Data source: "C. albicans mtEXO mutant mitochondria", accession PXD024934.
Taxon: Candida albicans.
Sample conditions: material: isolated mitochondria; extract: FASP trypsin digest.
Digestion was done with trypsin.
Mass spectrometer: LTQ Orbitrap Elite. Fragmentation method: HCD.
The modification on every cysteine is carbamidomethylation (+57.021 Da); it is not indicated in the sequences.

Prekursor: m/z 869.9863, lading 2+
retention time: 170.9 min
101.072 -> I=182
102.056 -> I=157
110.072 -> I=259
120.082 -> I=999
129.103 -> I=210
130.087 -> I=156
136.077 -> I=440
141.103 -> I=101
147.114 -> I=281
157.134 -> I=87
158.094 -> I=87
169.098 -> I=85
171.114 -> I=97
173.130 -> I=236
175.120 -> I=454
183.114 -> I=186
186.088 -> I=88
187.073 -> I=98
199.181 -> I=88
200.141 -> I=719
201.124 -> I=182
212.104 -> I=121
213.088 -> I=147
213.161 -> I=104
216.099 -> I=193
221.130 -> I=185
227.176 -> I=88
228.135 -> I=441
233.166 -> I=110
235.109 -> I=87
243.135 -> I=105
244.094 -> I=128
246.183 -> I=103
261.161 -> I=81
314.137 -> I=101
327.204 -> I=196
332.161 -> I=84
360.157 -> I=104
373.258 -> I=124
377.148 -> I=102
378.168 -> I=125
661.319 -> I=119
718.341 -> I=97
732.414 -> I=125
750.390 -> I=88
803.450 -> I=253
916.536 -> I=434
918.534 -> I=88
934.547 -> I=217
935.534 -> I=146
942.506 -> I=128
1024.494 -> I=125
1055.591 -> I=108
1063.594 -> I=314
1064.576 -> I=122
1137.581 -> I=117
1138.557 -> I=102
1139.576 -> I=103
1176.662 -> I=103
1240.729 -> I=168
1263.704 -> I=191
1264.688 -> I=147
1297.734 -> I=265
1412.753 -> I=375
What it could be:
  NLVDGPNIIAMLDVVR, 0.99
Precursor mass error: +7.6 ppm
Explained intensity: 31%
Cleavages seen: 9 of 15
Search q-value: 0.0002
Taxon: Candida albicans
Stretches of unproven order: N1-L2, P6-I8, M11-D13
Fragment annotation: y(1)-NH3 at 158.09, y(1) at 175.12, a(2) at 200.14, b(2) at 228.14, b(3) at 327.20, y(3) at 373.26, y(6) at 732.41, y(7) at 803.45, y(8) at 916.54, y(11) at 1240.73, y(12) at 1297.73, y(13) at 1412.75